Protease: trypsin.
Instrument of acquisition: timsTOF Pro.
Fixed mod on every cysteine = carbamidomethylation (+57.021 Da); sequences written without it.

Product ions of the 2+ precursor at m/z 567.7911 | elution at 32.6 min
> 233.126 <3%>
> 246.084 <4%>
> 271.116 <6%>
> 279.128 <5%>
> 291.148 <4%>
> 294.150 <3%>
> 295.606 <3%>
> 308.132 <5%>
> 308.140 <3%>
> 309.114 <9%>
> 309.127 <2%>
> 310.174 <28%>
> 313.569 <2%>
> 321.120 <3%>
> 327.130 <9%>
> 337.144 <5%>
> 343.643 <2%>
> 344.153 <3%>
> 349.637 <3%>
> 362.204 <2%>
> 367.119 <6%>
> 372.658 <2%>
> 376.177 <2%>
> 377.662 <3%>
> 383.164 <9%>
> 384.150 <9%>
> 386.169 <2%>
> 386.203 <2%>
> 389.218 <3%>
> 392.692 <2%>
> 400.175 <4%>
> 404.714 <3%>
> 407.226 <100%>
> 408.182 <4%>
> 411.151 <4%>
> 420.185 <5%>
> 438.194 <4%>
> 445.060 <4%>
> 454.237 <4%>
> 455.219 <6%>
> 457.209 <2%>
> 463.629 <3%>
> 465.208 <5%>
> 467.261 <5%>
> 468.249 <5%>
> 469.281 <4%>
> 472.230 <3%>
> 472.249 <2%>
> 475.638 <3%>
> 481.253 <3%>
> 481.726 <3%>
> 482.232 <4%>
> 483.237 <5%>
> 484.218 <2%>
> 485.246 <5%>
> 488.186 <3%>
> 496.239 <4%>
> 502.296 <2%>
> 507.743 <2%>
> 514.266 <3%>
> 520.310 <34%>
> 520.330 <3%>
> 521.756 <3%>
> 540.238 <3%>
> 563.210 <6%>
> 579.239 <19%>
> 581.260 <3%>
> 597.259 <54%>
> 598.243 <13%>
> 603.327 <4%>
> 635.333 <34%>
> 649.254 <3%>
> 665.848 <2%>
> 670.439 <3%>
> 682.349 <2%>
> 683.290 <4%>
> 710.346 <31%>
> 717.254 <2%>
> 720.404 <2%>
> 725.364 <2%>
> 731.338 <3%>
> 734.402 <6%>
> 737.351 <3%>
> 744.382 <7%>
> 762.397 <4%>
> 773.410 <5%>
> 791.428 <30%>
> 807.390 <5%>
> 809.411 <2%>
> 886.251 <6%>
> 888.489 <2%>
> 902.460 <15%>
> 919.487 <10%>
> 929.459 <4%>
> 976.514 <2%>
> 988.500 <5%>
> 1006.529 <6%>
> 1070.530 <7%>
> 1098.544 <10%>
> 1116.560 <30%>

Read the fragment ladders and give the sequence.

Precursor at m/z 567.7911 and 2+, hence neutral mass 1133.568 Da.

The y series is read from the C-terminus and starts from water plus a proton (19.018):
y2 310.174: +291.156 = a gap consistent with K + Y
y3 407.226: +97.052 = P
y4 520.310: +113.084 = L/I
y5 635.333: +115.023 = D
y6 734.402: +99.069 = V
y7 791.428: +57.026 = G
y8 919.487: +128.059 = Q
y9 1006.529: +87.042 = S
Taking the last y ion from MH+ leaves 128.05 = Q

Together the steps give QSQGVDLP[291.156 Da], with each open stretch written as its mass. Each L may be isoleucine.

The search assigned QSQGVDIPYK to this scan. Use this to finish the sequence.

YK weighs 291.158, for the gap of 291.156.
Peptide mass: 1133.572 Da (calculated).

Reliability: confident
Identified fragments: 310.17 (y2) | 407.23 (y3) | 520.31 (y4) | 635.33 (y5) | 734.40 (y6) | 791.43 (y7) | 919.49 (y8) | 1006.53 (y9) | 344.15 (b3) | 389.22 (y3-H2O) | 502.30 (y4-H2O) | 773.41 (y7-H2O) | 902.46 (y8-NH3) | 988.50 (y9-H2O) | 327.13 (b3-NH3) | 383.16 (b4-H2O) | 384.15 (b4-NH3) | 482.23 (b5-H2O) | 597.26 (b6-H2O) | 598.24 (b6-NH3) | 710.35 (b7-H2O) | 807.39 (b8-H2O)